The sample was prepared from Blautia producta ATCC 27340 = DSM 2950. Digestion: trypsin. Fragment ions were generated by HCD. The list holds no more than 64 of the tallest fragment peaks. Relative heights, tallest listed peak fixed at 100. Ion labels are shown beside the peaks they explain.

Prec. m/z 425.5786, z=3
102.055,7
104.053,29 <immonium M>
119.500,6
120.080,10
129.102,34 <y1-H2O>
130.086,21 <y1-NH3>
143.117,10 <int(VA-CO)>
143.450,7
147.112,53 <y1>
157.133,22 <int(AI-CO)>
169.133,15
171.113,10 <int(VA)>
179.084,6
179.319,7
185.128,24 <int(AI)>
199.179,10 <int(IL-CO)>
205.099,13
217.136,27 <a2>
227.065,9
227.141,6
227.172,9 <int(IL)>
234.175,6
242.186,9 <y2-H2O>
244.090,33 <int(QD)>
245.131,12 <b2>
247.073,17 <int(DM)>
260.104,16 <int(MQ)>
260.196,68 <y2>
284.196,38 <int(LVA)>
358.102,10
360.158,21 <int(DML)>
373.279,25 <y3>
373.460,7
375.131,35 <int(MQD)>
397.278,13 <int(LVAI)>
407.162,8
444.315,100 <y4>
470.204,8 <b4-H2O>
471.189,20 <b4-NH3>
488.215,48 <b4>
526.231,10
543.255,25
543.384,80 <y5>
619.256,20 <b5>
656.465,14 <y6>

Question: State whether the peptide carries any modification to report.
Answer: No, nothing to report.

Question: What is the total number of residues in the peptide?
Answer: 11 residues in total.

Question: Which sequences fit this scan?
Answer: {"LMQDMLVAILK": 0.99}

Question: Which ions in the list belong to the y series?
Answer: y1, y2, y3, y4, y5 and y6.